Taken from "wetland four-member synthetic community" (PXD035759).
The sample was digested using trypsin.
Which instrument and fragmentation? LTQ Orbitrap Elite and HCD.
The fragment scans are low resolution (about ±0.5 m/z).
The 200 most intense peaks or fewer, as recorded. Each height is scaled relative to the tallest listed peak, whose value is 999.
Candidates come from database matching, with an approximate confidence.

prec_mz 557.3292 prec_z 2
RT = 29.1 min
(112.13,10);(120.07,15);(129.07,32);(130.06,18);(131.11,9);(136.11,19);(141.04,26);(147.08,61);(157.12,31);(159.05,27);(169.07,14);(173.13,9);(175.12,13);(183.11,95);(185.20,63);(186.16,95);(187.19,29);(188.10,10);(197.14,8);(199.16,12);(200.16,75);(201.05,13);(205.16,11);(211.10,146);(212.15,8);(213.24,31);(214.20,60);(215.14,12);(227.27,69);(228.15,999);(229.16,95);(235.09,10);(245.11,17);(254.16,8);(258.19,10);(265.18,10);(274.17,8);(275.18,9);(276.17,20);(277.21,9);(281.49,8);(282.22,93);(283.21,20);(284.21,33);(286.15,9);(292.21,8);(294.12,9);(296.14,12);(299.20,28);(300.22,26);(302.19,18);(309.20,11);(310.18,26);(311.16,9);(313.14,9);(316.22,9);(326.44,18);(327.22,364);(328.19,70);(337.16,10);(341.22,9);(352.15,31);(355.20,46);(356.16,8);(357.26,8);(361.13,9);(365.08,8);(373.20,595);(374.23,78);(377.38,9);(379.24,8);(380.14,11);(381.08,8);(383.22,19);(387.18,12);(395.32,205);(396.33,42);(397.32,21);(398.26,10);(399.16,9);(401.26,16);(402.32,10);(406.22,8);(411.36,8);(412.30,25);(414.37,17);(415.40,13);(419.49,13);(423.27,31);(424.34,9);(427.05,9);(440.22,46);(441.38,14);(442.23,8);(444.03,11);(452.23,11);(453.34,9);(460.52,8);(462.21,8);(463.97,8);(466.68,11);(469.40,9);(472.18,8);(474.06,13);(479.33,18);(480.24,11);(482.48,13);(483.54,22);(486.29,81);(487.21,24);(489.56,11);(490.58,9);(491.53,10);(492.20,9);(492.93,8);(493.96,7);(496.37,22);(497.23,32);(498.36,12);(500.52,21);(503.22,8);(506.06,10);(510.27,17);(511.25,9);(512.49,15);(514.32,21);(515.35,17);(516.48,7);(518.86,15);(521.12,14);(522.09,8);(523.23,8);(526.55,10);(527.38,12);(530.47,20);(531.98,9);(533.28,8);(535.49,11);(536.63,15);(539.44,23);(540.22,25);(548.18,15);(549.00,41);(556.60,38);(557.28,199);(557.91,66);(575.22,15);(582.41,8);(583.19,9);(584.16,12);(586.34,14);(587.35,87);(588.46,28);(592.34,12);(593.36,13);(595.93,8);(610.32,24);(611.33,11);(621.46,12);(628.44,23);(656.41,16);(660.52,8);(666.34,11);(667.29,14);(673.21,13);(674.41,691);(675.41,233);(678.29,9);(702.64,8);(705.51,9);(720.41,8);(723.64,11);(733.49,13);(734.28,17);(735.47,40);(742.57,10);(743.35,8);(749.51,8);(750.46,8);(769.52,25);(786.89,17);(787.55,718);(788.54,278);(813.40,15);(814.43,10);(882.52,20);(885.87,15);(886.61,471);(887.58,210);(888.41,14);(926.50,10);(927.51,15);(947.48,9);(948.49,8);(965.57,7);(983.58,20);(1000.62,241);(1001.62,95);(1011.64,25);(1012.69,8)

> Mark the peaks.
129.07: y1-H2O, 147.08: y1, 200.16: a2, 211.10: b2-NH3, 228.15: b2, 276.17: y2, 299.20: a3, 310.18: b3-NH3, 327.22: b3, 355.20: y3-H2O, 356.16: y3-H2O isotope, 373.20: y3, 374.23: y3 isotope, 412.30: a4, 423.27: b4-NH3, 424.34: b4-NH3 isotope, 440.22: b4, 441.38: b4 isotope, 486.29: y4, 487.21: y4 isotope, 587.35: y5, 588.46: y5 isotope, 610.32: b6-H2O, 611.33: b6-H2O isotope, 628.44: b6, 674.41: y6, 675.41: y6 isotope, 769.52: y7-H2O, 787.55: y7, 788.54: y7 isotope, 886.61: y8, 887.58: y8 isotope, 1000.62: y9, 1001.62: y9 isotope

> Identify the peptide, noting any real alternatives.
INVISTLPEK
Confidence: firm
Other candidates: n/a

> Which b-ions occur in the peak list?
b2, b3, b4 and b6.

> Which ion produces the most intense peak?
The ion b2 gives the peak at m/z 228.15; it corresponds to the first 2 residues (IN), charge 1+.

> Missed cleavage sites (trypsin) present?
Zero missed sites.